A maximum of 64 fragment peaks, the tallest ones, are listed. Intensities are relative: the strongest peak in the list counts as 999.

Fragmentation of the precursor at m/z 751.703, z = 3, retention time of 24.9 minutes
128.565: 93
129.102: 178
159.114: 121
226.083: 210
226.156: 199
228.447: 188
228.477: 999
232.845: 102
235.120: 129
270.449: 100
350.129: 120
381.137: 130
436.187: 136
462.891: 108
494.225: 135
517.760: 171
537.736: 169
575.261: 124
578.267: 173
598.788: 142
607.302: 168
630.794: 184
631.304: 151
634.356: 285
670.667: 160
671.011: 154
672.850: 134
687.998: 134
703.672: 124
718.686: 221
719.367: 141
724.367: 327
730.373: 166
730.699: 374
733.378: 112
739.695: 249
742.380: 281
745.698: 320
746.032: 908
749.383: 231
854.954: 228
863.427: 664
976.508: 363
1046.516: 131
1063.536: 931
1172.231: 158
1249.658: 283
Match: QDGPM(+15.99)PKPHSVSLNDTETRK
Probability: 90%
Next best: none close
Chemical formula: C93H153N29O34S
Theoretical neutral mass: 2252.0855 Da
Matched intensity: 55%
Bonds covered: 8 of 19
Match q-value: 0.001
Protein's organism: Homo sapiens
Precursor neutral mass: 2252.087 Da
Residues the ladder does not order: Q1-M5, P6-K7, P8-H9, S10-V11, T16-K20
Fragment annotation: 129.102 y1-H2O; 226.083 b2-H2O; 226.156 int PK; 235.120 int PH; 381.137 b4-NH3; 494.225 b9-NH3++; 537.736 b10-NH3++; 630.794 b12-NH3++; 634.356 y5; 730.373 p-CH4SO+++; 733.378 y13-H2O++; 742.380 y13++; 745.698 p-H2O+++; 746.032 p-NH3+++; 749.383 y6; 854.954 y15++; 863.427 y7; 976.508 y8; 1046.516 y9-NH3; 1063.536 y9; 1249.658 y11

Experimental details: This sample is of Homo sapiens origin. The enzyme used for digestion was trypsin. The measurements used Orbitrap Exploris 480 as the mass spectrometer and HCD for fragmentation.